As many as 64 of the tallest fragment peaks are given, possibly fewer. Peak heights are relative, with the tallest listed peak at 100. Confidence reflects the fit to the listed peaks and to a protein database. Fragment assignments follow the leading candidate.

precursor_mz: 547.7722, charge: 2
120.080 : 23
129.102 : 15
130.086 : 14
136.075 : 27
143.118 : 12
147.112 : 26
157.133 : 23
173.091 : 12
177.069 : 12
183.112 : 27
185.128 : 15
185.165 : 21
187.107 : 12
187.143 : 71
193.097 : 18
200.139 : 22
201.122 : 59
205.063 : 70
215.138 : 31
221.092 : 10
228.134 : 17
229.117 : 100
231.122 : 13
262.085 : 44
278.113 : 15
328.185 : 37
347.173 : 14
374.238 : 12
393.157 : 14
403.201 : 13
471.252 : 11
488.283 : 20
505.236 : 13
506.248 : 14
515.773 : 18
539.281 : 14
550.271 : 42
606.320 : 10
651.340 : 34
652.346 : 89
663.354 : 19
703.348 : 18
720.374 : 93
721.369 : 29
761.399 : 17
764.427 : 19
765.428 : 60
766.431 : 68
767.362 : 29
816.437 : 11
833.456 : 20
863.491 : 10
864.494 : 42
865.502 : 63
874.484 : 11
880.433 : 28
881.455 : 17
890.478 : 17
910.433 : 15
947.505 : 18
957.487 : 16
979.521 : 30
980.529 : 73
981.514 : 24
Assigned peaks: {"F immonium": 120.080, "a2": 177.069, "b2": 205.063, "int GGL": 228.134, "b3": 262.085, "y3": 403.201, "p-CH4SO++": 515.773, "y4": 550.271, "y5": 663.354, "y6-NH3": 703.348, "y6": 720.374, "y7-NH3": 816.437, "y7": 833.456, "y8": 890.478, "y9": 947.505}
Match: M(ox)GGLGLFNRN
Confidence: almost certain, 99%
Modified residues: oxidation on M1; Cleavages seen: 7 of 9; Protein's organism: Caenorhabditis elegans; Measured neutral mass: 1093.530 Da; Order not shown by the fragments: N8-N10

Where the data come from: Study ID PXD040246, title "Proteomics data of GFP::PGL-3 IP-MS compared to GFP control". The sample is from Caenorhabditis elegans. Sample conditions: material: embryos; treatment: heat stress (26 °C); extract: GFP-Trap immunoprecipitation. Proteolysis was carried out with trypsin. Fragmentation: HCD; instrument: Orbitrap Exploris 480.